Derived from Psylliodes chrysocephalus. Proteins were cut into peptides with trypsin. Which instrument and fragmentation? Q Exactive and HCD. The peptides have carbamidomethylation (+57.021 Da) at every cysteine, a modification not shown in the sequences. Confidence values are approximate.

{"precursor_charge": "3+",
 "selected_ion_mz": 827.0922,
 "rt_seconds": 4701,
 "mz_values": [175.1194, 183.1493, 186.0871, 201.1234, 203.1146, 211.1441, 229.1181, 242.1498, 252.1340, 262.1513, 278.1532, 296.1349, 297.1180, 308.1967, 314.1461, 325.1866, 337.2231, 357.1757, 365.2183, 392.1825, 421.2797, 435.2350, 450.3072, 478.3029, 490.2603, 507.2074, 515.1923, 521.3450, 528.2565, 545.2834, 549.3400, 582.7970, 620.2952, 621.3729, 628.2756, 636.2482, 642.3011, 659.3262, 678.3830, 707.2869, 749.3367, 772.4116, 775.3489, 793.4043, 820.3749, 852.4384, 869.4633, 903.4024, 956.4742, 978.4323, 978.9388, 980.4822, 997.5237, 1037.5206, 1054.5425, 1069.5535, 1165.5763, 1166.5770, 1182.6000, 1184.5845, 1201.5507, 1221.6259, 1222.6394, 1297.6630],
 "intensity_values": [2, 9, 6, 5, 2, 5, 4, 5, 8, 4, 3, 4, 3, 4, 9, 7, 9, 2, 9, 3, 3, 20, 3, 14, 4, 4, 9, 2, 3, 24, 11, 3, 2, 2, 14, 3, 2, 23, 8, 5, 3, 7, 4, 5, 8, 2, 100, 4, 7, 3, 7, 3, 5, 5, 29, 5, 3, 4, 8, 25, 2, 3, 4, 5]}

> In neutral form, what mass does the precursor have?
The value is 2478.255 Da, the product of (m/z − 1.00728) and 3.

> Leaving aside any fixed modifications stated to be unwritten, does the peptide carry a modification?
No, none.

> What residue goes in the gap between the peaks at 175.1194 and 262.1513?
The gap comes to 87.0319. The residue that fits is serine (S), residue mass 87.0320.

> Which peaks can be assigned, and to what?
869.4633	y7
1054.5425	y9
1184.5845	b11
545.2834	y4
659.3262	y5
435.2350	y7²⁺
478.3029	b5
549.3400	b6
365.2183	b4
183.1493	int(PI-CO)
314.1461	int(QGQ)
337.2231	a4
1182.6000	y10
678.3830	b7
252.1340	b3
325.1866	int(PIN)
956.4742	b9
772.4116	y6
186.0871	int(QG)
793.4043	b8
1069.5535	b10
997.5237	y8
242.1498	int(IQ)
1297.6630	b12
1037.5206	y9-NH3
201.1234	int(LD-CO)
211.1441	int(PI)
308.1967	int(PPI)
507.2074	int(DYLD)
1166.5770	b11-H2O
229.1181	int(LD)
262.1513	y2
490.2603	y8-H2O²⁺
450.3072	a5
1165.5763	y10-NH3
392.1825	int(DYL)
421.2797	int(PPIL)
528.2565	y4-NH3
582.7970	y10-H2O²⁺
852.4384	y7-NH3
357.1757	int(DIQ)
175.1194	y1
642.3011	y5-NH3
521.3450	a6

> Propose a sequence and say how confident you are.
GPPILAEDYLDIQGQPINPWSR
Est. probability: 0.99
Close rivals: none close

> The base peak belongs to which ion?
The ion y7 accounts for m/z 869.4633: the last 7 residues (PINPWSR), charge 1+.